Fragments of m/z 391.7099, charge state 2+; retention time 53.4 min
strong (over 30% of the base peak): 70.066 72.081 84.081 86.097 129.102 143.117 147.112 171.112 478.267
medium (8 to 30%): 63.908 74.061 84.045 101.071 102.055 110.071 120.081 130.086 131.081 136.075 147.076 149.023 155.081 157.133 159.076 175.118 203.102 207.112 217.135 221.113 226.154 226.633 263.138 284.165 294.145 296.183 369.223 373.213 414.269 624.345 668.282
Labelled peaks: 175.118 [y(1)], 369.223 [y(3)], 284.165 [y(5)²⁺], 624.345 [y(6)], 159.076 [b(2)], 226.633 [y(4)-H2O²⁺], 131.081 [a(2)], 70.066 [imm(P)], 74.061 [imm(T)]
ID: SAGPTPPR - 0.65

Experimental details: Experimental condition: organism: Synechococcus; treatment: cyanophage infection. Cleavage enzyme: trypsin. Run on Q Exactive, fragmented with HCD.